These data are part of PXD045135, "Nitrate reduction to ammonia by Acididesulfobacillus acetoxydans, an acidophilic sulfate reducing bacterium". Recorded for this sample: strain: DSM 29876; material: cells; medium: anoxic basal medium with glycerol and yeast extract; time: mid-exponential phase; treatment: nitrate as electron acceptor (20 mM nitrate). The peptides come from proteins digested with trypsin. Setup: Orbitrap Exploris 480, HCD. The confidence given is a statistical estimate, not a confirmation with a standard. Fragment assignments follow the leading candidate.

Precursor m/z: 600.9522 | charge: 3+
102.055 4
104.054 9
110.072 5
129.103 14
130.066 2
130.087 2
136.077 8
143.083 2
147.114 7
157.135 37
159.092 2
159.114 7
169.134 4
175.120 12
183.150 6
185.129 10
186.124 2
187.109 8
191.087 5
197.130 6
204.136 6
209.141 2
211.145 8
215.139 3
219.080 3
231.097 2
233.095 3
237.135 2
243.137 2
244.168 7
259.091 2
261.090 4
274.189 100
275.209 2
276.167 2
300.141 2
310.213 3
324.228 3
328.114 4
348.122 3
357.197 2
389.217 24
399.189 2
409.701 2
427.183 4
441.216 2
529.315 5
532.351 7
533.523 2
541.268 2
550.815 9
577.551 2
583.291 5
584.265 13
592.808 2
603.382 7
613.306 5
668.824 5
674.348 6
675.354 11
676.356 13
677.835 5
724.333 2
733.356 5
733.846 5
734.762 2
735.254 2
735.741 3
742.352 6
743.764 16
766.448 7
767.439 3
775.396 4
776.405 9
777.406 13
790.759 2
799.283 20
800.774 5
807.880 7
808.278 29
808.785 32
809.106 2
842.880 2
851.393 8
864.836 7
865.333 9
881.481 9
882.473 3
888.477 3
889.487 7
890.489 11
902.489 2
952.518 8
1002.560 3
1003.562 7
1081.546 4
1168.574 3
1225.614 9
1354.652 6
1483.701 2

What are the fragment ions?
147.114 -> y1 +K, 275.209 -> y2 +K, 532.351 -> y5 +GSI, 603.382 -> y6 +A, 766.448 -> y7 +Y, 881.481 -> y8 +D, 952.518 -> y9 +A, 1081.546 -> y10 +E, 1168.574 -> y11 +S, 1225.614 -> y12 +G, 613.306 -> y12^2, 1354.652 -> y13 +E, 677.835 -> y13^2, 1483.701 -> y14 +E, 742.352 -> y14^2, 807.880 -> y15^2 +M, 851.393 -> y16^2 +S, 187.109 -> b2 +VS, 129.103 -> y1-H2O, 130.087 -> y1-NH3, 668.824 -> y13-H2O^2, 733.356 -> y14-H2O^2, 733.846 -> y14-NH3^2, 842.880 -> y16-NH3^2, 300.141 -> b3-H2O, 159.114 -> a2, 348.122 -> int(SME), 102.055 -> immonium E, 104.054 -> immonium M, 136.077 -> immonium Y

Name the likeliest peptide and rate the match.
VSMEEGSEADYAGSIKK - secure, 99%

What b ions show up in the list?
b2.

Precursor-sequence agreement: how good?
Calculated m/z 600.9489 implies an error of +5.6 ppm.

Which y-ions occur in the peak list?
y1, y2, y5, y6, y7, y8, y9, y10, y11, y12, y13, y14, y15 and y16.